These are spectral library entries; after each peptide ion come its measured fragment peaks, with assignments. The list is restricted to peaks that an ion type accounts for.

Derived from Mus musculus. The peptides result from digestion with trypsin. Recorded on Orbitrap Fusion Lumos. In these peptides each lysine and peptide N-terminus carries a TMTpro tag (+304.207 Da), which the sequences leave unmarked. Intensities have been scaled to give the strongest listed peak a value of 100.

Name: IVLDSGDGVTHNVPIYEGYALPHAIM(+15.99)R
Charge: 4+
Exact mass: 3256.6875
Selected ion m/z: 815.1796
Ion m/z, rel. int. (%), annotation
110.07, 15, immonium H
136.08, 75, immonium Y
183.15, 9, int. PI-CO
211.14, 8, int. PI
235.12, 13, int. PH
292.13, 8, int. GYA
293.11, 11, int. YE
350.13, 12, int. YEG
353.16, 6, int. THN
390.30, 7, a1
418.30, 17, b1
442.28, 14, y4-CH4SO
503.25, 7, int. PIYE
506.28, 15, y4
517.37, 17, b2
560.27, 6, int. PIYEG
579.33, 11, y5-CH4SO
630.45, 10, b3
643.33, 22, y5
676.39, 100, y6-CH4SO
740.39, 90, y6
745.48, 20, b4
789.47, 13, y7-CH4SO
797.43, 14, b13-H2O^2
832.51, 5, b5
853.47, 9, y7
860.51, 12, y8-CH4SO
924.51, 10, y8
1004.56, 20, b7
1023.57, 8, y9-CH4SO
1061.58, 15, b8
1080.59, 14, y10-CH4SO
1144.60, 9, y10
1160.65, 14, b9
1209.64, 7, y11-CH4SO
1243.69, 8, b10-H2O
1261.69, 8, b10
1372.70, 9, y12-CH4SO
1380.75, 8, b11-H2O
1398.75, 14, b11
1484.80, 11, a12
1512.80, 60, b12
1582.83, 10, y14-CH4SO
1583.87, 10, a13
1611.86, 93, b13
1804.98, 6, b15-NH3
1822.00, 25, b15
1985.06, 6, b16
2171.12, 25, b18
2334.17, 8, b19
//
Assignment confidence: 99%